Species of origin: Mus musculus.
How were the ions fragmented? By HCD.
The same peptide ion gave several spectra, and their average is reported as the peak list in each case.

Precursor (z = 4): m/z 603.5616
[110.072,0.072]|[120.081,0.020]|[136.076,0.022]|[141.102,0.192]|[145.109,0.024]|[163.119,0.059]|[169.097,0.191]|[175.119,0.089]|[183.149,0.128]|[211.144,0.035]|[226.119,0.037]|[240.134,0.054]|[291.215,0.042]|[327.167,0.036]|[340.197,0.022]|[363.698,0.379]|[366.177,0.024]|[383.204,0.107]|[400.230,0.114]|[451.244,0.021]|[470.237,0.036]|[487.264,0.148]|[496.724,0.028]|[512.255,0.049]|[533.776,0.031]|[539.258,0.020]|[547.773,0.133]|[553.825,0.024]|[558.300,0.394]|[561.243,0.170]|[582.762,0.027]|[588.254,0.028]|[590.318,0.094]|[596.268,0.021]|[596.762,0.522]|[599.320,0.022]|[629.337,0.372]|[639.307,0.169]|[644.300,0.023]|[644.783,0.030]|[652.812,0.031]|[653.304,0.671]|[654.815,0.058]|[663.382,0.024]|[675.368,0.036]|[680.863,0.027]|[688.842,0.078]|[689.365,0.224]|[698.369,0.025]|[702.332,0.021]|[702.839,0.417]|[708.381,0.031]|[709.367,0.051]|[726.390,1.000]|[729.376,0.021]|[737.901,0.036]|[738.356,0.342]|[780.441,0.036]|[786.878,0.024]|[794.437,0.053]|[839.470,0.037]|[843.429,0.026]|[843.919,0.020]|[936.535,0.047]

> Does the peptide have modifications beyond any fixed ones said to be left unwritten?
Yes, the peptide is modified: an iTRAQ 4-plex tag on the N-terminus, phosphorylation on S4 and carbamidomethylation on C5.

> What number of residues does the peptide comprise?
Peptide length = 20 residues.

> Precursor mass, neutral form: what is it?
A neutral mass of 2410.217 Da follows from (m/z − 1.00728) × 4.

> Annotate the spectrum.
y1 at 175.12, y3 at 400.23, y4 at 487.26, y5 at 558.30, y6 at 629.34, y7 at 726.39, y7++ at 363.70, y8 at 839.47, y9 at 936.54, y11++ at 553.83, b6++ at 496.72, b7++ at 561.24, b8++ at 596.76, b9++ at 653.30, b10++ at 702.84, b11++ at 738.36, b12++ at 786.88, b13++ at 843.43, y3-NH3 at 383.20, y4-NH3 at 470.24, y7-H2O at 708.38, y7-NH3 at 709.37, b7-H3PO4++ at 512.26, b8-H3PO4++ at 547.77, b8-NH3++ at 588.25, b9-H2O++ at 644.30, b11-H3PO4++ at 689.37, b12-H3PO4++ at 737.90, b13-H3PO4++ at 794.44, int(AP-CO) at 141.10, int(AP) at 169.10, int(PL-CO) at 183.15, int(PL) at 211.14, int(PQ) at 226.12, int(PAA) at 240.13, int(PAAS) at 327.17, H immonium at 110.07, intact tag at 145.11, b13++ isotope at 843.92

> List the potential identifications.
[+144.1021]-RRHS[+79.9663]C[+57.0215]AEALVAPLPAASPQR
Confidence: confident

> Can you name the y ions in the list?
y1, y3, y4, y5, y6, y7, y8, y9 and y11.

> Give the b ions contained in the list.
b6, b7, b8, b9, b10, b11, b12 and b13.

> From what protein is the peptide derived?
Nuclear factor of activated T-cells, cytoplasmic 2 (Nfatc2, Q60591), residues 254 to 273.

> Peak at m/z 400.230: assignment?
Ion y3 is the peak at m/z 400.230: the last 3 residues (PQR), charge 1+.